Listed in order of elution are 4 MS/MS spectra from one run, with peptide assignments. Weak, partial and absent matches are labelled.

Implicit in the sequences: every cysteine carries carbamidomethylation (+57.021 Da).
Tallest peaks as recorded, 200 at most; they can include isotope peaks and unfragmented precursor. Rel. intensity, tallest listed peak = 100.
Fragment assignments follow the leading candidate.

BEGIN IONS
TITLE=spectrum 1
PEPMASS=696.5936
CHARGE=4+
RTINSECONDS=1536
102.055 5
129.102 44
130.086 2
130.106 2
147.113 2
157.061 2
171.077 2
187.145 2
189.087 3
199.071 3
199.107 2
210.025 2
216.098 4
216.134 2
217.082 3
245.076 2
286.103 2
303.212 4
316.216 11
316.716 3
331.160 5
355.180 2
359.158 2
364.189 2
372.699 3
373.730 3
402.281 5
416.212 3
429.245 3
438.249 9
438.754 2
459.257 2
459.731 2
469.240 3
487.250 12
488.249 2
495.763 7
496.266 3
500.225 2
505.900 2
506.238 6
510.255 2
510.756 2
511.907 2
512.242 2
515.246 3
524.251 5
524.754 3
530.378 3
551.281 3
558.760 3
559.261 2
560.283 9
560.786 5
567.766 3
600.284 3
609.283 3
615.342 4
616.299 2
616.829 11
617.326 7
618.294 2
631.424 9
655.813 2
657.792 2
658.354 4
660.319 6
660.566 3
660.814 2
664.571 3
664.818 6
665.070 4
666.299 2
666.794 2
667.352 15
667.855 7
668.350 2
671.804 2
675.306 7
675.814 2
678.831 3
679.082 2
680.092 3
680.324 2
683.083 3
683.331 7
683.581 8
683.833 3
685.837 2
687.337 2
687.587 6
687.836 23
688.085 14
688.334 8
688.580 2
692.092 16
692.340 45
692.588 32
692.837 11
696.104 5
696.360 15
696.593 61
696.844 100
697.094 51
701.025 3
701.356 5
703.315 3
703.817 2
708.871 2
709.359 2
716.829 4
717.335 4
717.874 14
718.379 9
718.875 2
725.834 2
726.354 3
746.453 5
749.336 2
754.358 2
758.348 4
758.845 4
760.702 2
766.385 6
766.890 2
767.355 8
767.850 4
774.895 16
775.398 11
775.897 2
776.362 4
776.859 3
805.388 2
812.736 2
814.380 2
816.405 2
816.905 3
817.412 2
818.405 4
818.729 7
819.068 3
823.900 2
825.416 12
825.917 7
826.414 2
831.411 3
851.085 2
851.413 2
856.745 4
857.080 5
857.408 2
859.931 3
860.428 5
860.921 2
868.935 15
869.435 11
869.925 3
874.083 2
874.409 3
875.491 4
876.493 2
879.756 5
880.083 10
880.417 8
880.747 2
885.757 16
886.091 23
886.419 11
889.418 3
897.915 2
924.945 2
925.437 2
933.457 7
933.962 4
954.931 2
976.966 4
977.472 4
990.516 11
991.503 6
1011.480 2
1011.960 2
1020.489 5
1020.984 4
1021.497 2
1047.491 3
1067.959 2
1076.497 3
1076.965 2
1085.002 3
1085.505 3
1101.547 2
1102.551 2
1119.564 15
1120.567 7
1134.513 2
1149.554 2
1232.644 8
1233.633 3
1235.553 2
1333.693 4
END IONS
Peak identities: -
Best candidate: no reliable match

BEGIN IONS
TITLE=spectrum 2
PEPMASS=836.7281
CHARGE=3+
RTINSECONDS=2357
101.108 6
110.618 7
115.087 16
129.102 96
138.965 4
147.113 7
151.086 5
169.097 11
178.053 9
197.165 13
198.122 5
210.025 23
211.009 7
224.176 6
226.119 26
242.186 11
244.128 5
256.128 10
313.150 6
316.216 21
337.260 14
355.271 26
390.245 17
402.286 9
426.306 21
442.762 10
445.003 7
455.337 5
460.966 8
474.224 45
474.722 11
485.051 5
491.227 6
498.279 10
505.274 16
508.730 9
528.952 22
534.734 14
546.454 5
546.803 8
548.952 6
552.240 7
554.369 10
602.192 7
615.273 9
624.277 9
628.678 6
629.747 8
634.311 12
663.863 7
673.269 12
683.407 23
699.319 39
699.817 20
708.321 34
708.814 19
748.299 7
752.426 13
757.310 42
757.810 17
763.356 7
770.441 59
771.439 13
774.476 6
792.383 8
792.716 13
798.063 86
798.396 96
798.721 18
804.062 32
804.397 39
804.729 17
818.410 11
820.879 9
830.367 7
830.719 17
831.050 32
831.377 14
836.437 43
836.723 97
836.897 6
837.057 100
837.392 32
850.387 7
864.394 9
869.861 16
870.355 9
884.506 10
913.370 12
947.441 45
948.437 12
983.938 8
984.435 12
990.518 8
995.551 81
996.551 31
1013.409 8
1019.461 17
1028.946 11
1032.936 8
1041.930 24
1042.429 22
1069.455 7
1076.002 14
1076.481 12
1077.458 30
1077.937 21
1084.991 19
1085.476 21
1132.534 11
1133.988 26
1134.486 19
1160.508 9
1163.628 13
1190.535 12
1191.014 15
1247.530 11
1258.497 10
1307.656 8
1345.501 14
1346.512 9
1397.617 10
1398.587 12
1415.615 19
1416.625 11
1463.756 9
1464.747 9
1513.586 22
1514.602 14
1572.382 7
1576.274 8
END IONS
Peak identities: 101.108 a1, 129.102 y1-H2O, 147.113 y1, 169.097 PA internal, 198.122 PQ-CO internal, 224.176 b2-H2O, 226.119 PQ internal, 242.186 b2, 256.128 PAS internal, 313.150 SPQ internal, 337.260 b3-H2O, 355.271 b3, 390.245 y3, 426.306 b4, 474.224 y8(2+), 474.722 y8(2+) M+1, 498.279 b10(2+), 505.274 y4, 508.730 y9-H3PO4(2+), 546.803 b11(2+), 552.240 y10-H3PO4(2+), 554.369 b6, 624.277 y12-H3PO4(2+), 629.747 y11(2+), 634.311 y5, 673.269 y12(2+), 683.407 b7, 708.321 y14-H3PO4(2+), 748.299 y14-H2O(2+), 752.426 b8-H2O, 757.310 y14(2+), 757.810 y14(2+) M+1, 763.356 y6, 770.441 b8, 771.439 b8 M+1, 804.062 prec-H3PO4(3+), 804.397 prec-H3PO4(3+) M+1, 804.729 prec-H3PO4(3+) M+2, 820.879 b17-H2O(2+), 830.719 prec-H2O(3+), 831.050 prec-NH3(3+), 831.377 prec-NH3(3+) M+1, 836.723 prec(3+), 837.057 prec(3+) M+1, 837.392 prec(3+) M+2, 850.387 y7, 864.394 b18-H2O(2+), 869.861 y16(2+), 870.355 y16(2+) M+1, 913.370 y17(2+), 947.441 y8, 948.437 y8 M+1, 995.551 b10, 996.551 b10 M+1, 1013.409 y19(2+), 1032.936 y20-H2O(2+), 1041.930 y20(2+), 1042.429 y20(2+) M+1, 1077.458 y21(2+), 1084.991 y22-H3PO4(2+), 1132.534 b23-H3PO4(2+), 1133.988 y22(2+), 1134.486 y22(2+) M+1, 1160.508 y11-H3PO4, 1163.628 b12, 1190.535 y23(2+), 1247.530 y12-H3PO4, 1258.497 y11, 1345.501 y12, 1346.512 y12 M+1, 1415.615 y14-H3PO4, 1416.625 y14-H3PO4 M+1, 1463.756 b16-H3PO4, 1513.586 y14, 1514.602 y14 M+1
Best candidate: KLIAGAESPQPASGSS[Phospho]PSEEDRSK (98%)
Explained intensity: 66%
Organism: Homo sapiens
Order taken from the database: P9-Q10, G14-S16, R22-S23

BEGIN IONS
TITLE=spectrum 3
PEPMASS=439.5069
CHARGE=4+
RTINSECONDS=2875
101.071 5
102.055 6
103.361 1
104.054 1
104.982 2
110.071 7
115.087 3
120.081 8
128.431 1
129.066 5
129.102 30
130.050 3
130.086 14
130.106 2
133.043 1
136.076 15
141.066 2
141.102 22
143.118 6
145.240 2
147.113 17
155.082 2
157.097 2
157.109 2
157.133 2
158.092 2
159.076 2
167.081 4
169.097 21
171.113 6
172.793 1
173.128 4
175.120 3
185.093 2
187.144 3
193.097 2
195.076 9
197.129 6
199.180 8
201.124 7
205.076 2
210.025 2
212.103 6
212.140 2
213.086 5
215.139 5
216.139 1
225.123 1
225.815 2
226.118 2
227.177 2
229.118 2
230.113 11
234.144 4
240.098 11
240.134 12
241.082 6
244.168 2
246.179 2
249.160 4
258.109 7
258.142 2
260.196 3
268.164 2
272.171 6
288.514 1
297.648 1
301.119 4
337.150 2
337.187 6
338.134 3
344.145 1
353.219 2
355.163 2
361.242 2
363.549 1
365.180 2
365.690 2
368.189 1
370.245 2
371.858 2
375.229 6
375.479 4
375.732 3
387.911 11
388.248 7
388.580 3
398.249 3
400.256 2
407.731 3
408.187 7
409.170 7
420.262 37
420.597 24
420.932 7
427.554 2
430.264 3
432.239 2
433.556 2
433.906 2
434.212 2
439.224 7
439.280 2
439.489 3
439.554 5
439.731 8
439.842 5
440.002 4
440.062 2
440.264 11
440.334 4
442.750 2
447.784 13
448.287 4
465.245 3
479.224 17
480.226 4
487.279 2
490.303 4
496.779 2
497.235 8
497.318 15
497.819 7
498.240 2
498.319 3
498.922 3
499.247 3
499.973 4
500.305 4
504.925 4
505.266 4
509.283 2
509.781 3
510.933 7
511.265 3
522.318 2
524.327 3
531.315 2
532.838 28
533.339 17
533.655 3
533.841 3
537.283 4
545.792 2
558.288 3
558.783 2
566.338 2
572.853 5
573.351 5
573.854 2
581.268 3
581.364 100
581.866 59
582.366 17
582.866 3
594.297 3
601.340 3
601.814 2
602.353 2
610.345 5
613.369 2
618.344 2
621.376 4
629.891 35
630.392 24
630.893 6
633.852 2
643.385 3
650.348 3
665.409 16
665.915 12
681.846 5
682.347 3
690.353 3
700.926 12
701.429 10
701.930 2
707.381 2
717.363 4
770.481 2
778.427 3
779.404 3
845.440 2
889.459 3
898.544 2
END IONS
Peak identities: 101.071 a1, 141.102 PA-CO internal, 143.118 AV-CO internal, 157.109 y1-H2O, 158.092 y1-NH3, 169.097 PA internal, 171.113 AV internal, 175.120 y1, 230.113 a2, 240.098 b2-H2O, 240.134 PAA internal, 241.082 b2-NH3, 258.109 b2, 268.164 PAV internal, 272.171 y2, 337.150 b3-H2O, 337.187 PAAP internal, 338.134 b3-NH3, 355.163 b3, 375.229 y15(4+), 375.479 y15(4+) M+1, 375.732 y15(4+) M+2, 387.911 y11(3+), 388.248 y11(3+) M+1, 388.580 y11(3+) M+2, 398.249 y7(2+), 408.187 b4-H2O, 409.170 b4-NH3, 420.262 y12(3+), 420.597 y12(3+) M+1, 420.932 y12(3+) M+2, 447.784 y8(2+), 448.287 y8(2+) M+1, 479.224 b5-H2O, 480.226 b5-H2O M+1, 497.235 b5, 497.318 y9(2+), 497.819 y9(2+) M+1, 498.240 b5 M+1, 498.319 y9(2+) M+2, 499.973 y15(3+), 500.305 y15(3+) M+1, 524.327 y10-NH3(2+), 532.838 y10(2+), 533.339 y10(2+) M+1, 533.841 y10(2+) M+2, 572.853 y11-NH3(2+), 573.351 y11-NH3(2+) M+1, 573.854 y11-NH3(2+) M+2, 581.364 y11(2+), 581.866 y11(2+) M+1, 582.366 y11(2+) M+2, 582.866 y11(2+) M+3, 621.376 y12-NH3(2+), 629.891 y12(2+), 630.392 y12(2+) M+1, 630.893 y12(2+) M+2, 633.852 b13-H2O(2+), 665.409 y13(2+), 665.915 y13(2+) M+1, 700.926 y14(2+), 701.429 y14(2+) M+1, 701.930 y14(2+) M+2
Best candidate: QQ[Deamidated]PAAPPAVVRAPAKPR (90%); alternatively Q[Deamidated]QPAAPPAVVRAPAKPR (5%)
These differ only in where the modification sits.
Explained intensity: 62%
Organism: Homo sapiens
Order taken from the database: Q1-Q2, R11-K15

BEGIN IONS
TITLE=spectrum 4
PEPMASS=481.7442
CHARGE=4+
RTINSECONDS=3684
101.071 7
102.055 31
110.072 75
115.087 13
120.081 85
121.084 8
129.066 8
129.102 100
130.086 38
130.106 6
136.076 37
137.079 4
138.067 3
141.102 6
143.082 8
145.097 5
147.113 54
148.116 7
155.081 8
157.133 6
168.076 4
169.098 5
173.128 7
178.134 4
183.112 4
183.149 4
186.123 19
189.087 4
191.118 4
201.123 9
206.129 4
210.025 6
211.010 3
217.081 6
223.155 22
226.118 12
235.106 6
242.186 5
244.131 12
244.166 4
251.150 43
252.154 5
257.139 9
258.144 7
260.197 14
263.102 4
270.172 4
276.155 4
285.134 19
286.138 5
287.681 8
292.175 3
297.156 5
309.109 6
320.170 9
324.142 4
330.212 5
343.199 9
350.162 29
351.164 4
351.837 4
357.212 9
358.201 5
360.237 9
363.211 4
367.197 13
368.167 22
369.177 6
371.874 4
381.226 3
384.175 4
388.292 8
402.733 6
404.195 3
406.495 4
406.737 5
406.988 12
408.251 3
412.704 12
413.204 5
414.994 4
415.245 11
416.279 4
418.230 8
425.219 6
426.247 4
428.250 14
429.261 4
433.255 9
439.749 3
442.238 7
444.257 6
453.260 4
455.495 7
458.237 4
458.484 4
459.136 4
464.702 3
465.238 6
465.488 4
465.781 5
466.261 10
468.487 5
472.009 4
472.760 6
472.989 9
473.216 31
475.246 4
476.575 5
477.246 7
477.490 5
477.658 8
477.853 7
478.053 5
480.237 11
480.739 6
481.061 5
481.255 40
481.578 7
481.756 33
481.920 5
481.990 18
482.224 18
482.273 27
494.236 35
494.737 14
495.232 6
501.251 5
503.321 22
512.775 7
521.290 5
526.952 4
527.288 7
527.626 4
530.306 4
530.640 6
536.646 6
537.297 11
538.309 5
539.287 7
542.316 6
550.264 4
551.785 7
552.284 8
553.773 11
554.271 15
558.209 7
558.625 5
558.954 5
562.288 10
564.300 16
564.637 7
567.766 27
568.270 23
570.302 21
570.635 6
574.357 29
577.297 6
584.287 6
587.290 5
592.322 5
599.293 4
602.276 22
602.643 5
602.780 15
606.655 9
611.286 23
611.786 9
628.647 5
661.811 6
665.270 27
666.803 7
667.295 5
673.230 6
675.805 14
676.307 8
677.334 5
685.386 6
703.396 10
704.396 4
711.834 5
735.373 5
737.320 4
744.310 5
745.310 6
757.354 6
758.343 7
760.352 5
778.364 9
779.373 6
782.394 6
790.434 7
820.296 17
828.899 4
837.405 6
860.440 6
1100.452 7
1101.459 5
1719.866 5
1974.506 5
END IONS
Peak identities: 101.071 imm. Q, 102.055 imm. E, 110.072 imm. H, 120.081 imm. F, 121.084 imm. F M+1, 129.102 y1-H2O, 130.086 y1-NH3, 130.106 y1-H2O M+1, 136.076 imm. Y, 137.079 imm. Y M+1, 147.113 y1, 148.116 y1 M+1, 173.128 LS-CO internal, 183.112 LS-H2O internal, 189.087 SE-CO internal, 201.123 LS internal, 217.081 SE internal, 223.155 a2, 235.106 FS internal, 242.186 y2-H2O, 244.131 DK internal, 251.150 b2, 252.154 b2 M+1, 260.197 y2, 287.681 y5(2+), 320.170 b3-H2O, 343.199 y6-H2O(2+), 357.212 DKI internal, 388.292 y3, 404.195 b7-NH3(2+), 412.704 b7(2+), 413.204 b7(2+) M+1, 425.219 b4, 428.250 ADKI internal, 477.246 prec-H2O(4+), 477.490 prec-NH3(4+), 494.236 b8(2+), 494.737 b8(2+) M+1, 503.321 y4, 554.271 RYFS internal, 567.766 b9(2+), 568.270 b9(2+) M+1, 574.357 y5, 602.276 b10-H2O(2+), 602.780 b10-H2O(2+) M+1, 611.286 b10(2+), 611.786 b10(2+) M+1, 666.803 b11-H2O(2+), 667.295 b11-NH3(2+), 675.805 b11(2+), 676.307 b11(2+) M+1, 677.334 y11-H2O(2+), 685.386 y6-H2O, 703.396 y6, 704.396 y6 M+1, 790.434 y7, 828.899 y14-NH3(2+), 837.405 y14(2+)
Best candidate: HLSSQN[Deamidated]RYFSEADKIK (80%); alternatively HLSSQ[Deamidated]NRYFSEADKIK (20%)
These differ only in where the modification sits.
Organism: Homo sapiens

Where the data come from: The sample material stems from Homo sapiens. Conditions of this sample: material: brain; extract: sarkosyl-insoluble fraction; clinical group: Parkinson's disease; method: label-free LC-MS/MS, Q Exactive Plus. The peptides come from proteins digested with trypsin. Ions fragmented via HCD.